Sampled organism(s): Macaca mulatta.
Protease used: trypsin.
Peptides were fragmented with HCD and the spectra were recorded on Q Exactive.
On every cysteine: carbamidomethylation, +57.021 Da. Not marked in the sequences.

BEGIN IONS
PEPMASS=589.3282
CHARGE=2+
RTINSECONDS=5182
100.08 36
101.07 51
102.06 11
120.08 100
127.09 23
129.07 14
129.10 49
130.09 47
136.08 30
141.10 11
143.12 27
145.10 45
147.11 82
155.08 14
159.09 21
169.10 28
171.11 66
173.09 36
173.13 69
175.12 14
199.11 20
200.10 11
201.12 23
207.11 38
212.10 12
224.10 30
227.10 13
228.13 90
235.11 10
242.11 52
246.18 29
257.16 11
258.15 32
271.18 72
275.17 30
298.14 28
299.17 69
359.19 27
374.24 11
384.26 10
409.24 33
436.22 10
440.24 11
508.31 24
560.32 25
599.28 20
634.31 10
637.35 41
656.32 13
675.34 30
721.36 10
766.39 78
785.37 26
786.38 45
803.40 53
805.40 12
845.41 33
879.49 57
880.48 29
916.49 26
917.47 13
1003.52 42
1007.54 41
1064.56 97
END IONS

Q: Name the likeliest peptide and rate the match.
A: IGGAIEEVYVK, probability 99%

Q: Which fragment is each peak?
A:
m/z 147.11: y1
m/z 246.18: y2
m/z 409.24: y3
m/z 508.31: y4
m/z 637.35: y5
m/z 766.39: y6
m/z 879.49: y7
m/z 440.24: y7²⁺
m/z 1007.54: y9
m/z 1064.56: y10
m/z 171.11: b2
m/z 228.13: b3
m/z 299.17: b4
m/z 129.10: y1-H2O
m/z 130.09: y1-NH3
m/z 143.12: a2
m/z 271.18: a4
m/z 102.06: E immonium
m/z 136.08: Y immonium

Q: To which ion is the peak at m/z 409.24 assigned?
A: m/z 409.24: y3, the last 3 residues (YVK), charge 1+.

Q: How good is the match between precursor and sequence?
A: Computed m/z 589.3268, giving +2.4 ppm error.

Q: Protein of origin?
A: Complement component C8 beta chain (EGK_00817, G7MH97), residues 385 to 395 (shared; other genes: 1).